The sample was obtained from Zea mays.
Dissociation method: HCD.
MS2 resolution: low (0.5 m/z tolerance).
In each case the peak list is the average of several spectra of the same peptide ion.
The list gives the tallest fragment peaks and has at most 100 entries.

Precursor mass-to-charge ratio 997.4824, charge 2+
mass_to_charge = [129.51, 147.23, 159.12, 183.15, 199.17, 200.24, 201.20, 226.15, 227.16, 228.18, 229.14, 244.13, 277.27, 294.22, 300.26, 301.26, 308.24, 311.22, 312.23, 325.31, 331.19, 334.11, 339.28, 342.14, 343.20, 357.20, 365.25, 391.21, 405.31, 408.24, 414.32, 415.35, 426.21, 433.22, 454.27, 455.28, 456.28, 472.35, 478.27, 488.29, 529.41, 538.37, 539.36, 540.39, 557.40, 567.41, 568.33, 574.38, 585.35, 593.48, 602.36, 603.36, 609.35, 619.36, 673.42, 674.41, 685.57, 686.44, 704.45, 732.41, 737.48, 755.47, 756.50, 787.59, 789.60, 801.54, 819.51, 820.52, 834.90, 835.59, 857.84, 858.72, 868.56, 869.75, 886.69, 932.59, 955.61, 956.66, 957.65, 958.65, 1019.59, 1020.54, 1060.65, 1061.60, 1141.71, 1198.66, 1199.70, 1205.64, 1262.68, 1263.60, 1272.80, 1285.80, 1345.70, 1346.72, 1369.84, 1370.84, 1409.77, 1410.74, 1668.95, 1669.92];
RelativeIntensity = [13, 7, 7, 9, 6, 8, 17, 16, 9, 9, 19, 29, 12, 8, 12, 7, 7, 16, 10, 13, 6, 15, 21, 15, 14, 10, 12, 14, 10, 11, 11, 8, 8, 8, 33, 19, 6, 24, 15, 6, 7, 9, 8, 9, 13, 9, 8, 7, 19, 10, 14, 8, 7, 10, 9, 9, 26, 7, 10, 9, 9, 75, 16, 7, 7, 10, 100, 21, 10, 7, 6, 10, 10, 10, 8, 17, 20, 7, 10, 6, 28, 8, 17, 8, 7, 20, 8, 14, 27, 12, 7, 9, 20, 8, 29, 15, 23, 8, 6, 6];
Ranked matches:
1) ENIDIFGWSIPEDLM[Oxidation]AK [99%]
Elemental formula: C90H136N20O29S | Theoretical neutral mass: 1992.9503 Da | Order not fixed by the main ion series: E1-N2, M15-A16
Interpreted peaks: {"y1+": 147.23, "y3+": 365.25, "y4+": 478.27, "y5+": 593.48, "y7+": 819.51, "y8+": 932.59, "y9+": 1019.59, "y10+": 1205.64, "y11+": 1262.68, "y12+": 1409.77, "b2+": 244.13, "b3+": 357.20, "b4+": 472.35, "b5+": 585.35, "b6+": 732.41, "b7+": 789.60, "b11+": 1272.80, "y2-H2O+": 200.24, "y2-NH3+": 201.20, "b2-H2O+": 226.15, "b3-H2O+": 339.28, "b4-H2O+": 454.27, "b5-H2O+": 567.41, "a5+": 557.40, "a6+ or y6-H2O+": 704.45, "W immonium": 159.12, "y7+ isotope": 820.52, "y9+ isotope": 1020.54, "y11+ isotope": 1263.60, "y12+ isotope": 1410.74}